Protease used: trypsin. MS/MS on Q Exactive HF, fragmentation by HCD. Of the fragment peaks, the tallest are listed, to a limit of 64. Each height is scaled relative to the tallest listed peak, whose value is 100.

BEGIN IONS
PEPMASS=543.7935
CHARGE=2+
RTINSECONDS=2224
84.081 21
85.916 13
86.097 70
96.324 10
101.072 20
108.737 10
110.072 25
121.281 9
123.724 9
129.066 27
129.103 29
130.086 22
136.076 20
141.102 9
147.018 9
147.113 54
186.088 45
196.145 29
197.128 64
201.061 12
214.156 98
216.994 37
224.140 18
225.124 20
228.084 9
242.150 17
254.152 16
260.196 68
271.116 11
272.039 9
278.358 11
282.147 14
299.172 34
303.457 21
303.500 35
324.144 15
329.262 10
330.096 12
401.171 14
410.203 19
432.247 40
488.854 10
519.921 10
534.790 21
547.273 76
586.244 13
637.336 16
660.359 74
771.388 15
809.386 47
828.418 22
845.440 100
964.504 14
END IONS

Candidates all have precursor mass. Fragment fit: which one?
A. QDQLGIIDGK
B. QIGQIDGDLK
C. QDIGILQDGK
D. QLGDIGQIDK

Final answer: B, QIGQIDGDLK. Matched b and y ions by option: 2 for A, 8 for B, 1 for C and 4 for D.

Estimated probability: 99%
Fragment annotation: [(147.113, "y1 +K"), (260.196, "y2 +L"), (432.247, "y4 +GD"), (547.273, "y5 +D"), (660.359, "y6 +I"), (845.440, "y8 +GQ"), (242.150, "b2 +QI"), (299.172, "b3 +G"), (129.103, "y1-H2O"), (130.086, "y1-NH3"), (771.388, "y7-NH3"), (828.418, "y8-NH3"), (224.140, "b2-H2O"), (225.124, "b2-NH3"), (282.147, "b3-NH3"), (410.203, "b4-NH3"), (637.336, "b6-H2O"), (809.386, "b8-H2O"), (101.072, "a1"), (214.156, "a2"), (534.790, "precursor-H2O++"), (186.088, "internal GQ"), (401.171, "internal IDGD"), (84.081, "Imm-K-NH3"), (86.097, "Imm-L/I")]